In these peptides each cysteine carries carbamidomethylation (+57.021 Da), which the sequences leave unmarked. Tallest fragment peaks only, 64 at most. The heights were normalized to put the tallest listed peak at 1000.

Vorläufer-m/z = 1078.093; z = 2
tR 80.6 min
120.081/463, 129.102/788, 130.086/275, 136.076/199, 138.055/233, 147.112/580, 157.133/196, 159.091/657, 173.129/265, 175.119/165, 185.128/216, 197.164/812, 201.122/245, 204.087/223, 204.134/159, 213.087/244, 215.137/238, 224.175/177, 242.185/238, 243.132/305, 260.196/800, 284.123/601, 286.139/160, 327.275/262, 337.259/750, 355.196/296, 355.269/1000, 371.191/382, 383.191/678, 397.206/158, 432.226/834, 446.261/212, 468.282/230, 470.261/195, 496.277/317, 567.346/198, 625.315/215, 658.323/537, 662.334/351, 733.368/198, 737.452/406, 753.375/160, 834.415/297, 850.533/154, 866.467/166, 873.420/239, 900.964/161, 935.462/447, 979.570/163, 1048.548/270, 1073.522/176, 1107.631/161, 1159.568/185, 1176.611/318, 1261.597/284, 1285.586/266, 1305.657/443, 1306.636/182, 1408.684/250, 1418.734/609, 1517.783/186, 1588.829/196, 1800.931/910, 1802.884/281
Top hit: KLLPDAVLEQLTTASEADIK (almost certain)
Monoisotopic mass: 2154.1784 Da | Explained intensity: 63% | Organism: Mus musculus
Fragment matches: y1-H2O = 129.102, y1-NH3 = 130.086, y1 = 147.112, internal PD = 213.087, internal LT = 215.137, b2-H2O = 224.175, b2 = 242.185, y2 = 260.196, internal PDA = 284.123, internal DAV = 286.139, a3 = 327.275, b3-H2O = 337.259, b3 = 355.269, internal LEQ = 371.191, internal PDAV = 383.191, internal LPDA = 397.206, y4 = 446.261, internal VLEQ = 470.261, internal PDAVL = 496.277, b5 = 567.346, internal PDAVLE = 625.315, y6 = 662.334, y7 = 733.368, b7 = 737.452, y8 = 834.415, b8 = 850.533, y17++ = 900.964, y9 = 935.462, b9 = 979.570, y10 = 1048.548, b10 = 1107.631, y11-NH3 = 1159.568, y11 = 1176.611, y12 = 1305.657, y13 = 1418.734, y14 = 1517.783, y15 = 1588.829, y17 = 1800.931
Likely co-fragmented peptide: LEWDGFFSTTVTNPEPMGK (2+, m/z 1078.50): y2 = 204.134, b2 = 243.132, y4 = 432.226, y6 = 658.323, y10 = 1073.522, y12 = 1261.597

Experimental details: The sample under study is from Mus musculus. Conditions of this sample: material: male germ cells; fraction: fraction 3. Protein digestion was performed with trypsin. Instrument used: Q Exactive HF. Fragmentation used: HCD.